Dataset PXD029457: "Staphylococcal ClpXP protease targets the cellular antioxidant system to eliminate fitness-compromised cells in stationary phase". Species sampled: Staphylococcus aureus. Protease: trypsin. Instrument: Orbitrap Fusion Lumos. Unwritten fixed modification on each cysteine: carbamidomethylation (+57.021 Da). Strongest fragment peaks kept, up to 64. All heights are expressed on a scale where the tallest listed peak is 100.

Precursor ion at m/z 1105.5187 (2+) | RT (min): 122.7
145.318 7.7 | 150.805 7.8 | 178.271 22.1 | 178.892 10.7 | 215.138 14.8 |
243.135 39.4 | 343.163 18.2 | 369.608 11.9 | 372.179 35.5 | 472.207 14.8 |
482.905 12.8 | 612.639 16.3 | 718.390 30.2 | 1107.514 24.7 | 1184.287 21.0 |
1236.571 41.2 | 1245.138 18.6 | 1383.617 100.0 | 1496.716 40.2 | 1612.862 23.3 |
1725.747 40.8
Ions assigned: y7 at 718.390, y10 at 1107.514, y11 at 1236.571, y12 at 1383.617, y13 at 1496.716, b2 at 243.135, b3 at 372.179, a2 at 215.138, internal IND at 343.163, internal EIND at 472.207
Ranking:
- LEEINDIFEEMENGTITGR (0.90)
Precursor error: +0.9 ppm
Share of listed intensity explained: 65%
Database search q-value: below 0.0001
Precursor neutral mass: 2209.023 Da
Stretches of unproven order: L1-E2, I4-D6, E10-E12, N13-R19